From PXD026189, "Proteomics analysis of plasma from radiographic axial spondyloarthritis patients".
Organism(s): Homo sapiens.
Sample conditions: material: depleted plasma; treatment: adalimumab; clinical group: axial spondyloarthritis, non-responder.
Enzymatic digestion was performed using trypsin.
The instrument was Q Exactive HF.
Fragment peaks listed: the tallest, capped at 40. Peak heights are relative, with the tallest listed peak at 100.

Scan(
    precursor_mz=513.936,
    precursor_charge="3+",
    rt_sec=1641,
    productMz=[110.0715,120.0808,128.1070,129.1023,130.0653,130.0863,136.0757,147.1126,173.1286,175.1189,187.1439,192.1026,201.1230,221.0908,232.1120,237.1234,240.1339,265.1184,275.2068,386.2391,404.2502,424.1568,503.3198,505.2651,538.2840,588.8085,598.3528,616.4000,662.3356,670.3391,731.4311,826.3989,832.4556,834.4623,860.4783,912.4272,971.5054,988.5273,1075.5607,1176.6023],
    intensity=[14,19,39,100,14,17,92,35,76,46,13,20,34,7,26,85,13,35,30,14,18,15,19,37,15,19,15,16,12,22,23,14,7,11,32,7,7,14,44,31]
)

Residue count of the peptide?
The peptide has 13 residues.

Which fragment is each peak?
147.1126 (y1 +K); 275.2068 (y2 +K); 404.2502 (y3 +E); 503.3198 (y4 +V); 616.4000 (y5 +L); 731.4311 (y6 +D); 860.4783 (y7 +E); 988.5273 (y8 +Q); 1075.5607 (y9 +S); 538.2840 (y9 2+); 1176.6023 (y10 +T); 588.8085 (y10 2+); 670.3391 (y11 2+ +Y); 201.1230 (b2 +VT); 129.1023 (y1-H2O); 130.0863 (y1-NH3); 386.2391 (y3-H2O); 971.5054 (y8-NH3); 173.1286 (a2); 237.1234 (internal-TY-CO); 265.1184 (internal-TY); 136.0757 (Imm-Y)

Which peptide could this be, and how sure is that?
VTYTSQEDLVEKK, 99%

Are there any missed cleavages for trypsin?
Yes: after K12 (1 in all).